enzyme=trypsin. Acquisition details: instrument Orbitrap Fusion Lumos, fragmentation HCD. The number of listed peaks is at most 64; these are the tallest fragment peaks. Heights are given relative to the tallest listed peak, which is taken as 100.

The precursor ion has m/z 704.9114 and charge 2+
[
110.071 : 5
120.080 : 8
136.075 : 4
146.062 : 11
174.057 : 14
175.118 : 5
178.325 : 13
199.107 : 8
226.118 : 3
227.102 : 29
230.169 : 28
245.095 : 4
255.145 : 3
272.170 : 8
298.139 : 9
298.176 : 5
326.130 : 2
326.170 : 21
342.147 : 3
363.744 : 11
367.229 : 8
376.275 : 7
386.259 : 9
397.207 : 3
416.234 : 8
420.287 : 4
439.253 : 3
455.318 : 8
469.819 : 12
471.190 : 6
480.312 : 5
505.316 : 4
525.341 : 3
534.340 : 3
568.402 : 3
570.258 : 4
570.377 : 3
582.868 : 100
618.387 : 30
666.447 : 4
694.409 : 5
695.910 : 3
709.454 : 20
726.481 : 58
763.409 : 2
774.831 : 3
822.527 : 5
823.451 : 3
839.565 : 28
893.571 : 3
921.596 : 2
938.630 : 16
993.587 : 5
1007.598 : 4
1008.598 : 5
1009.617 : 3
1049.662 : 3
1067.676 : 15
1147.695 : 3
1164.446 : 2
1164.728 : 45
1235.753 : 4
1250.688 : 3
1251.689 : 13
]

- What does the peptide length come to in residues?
  Number of residues: 10.

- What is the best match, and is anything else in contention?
  1. [Acetyl]-MAPEVLPK[TMT6plex]PR (0.99)

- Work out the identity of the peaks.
    146.062 a1
  174.057 b1
  175.118 y1
  199.107 internal PE-CO
  227.102 internal PE
  230.169 intact tag
  245.095 b2
  255.145 y2-NH3
  272.170 y2
  298.139 internal APE
  326.170 internal PEV
  342.147 b3
  397.207 internal APEV
  420.287 y5^2
  439.253 internal PEVL
  455.318 internal PK[TMT6plex]
  469.819 y6^2
  471.190 b4
  525.341 y7-H2O^2
  534.340 y7^2
  568.402 internal LPK[TMT6plex]
  570.258 b5
  582.868 y8^2
  618.387 y9^2
  695.910 p-H2O^2
  709.454 y4-NH3
  726.481 y4
  839.565 y5
  938.630 y6
  1049.662 y7-H2O
  1067.676 y7
  1147.695 y8-NH3
  1164.728 y8
  1235.753 y9

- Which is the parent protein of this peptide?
  Cytochrome c oxidase subunit 6C (COX6C, P09669), residues 1 to 10.

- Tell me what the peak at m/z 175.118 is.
  Ion: y1. m/z: 175.118. Corresponds to the last residue (R), charge 1+.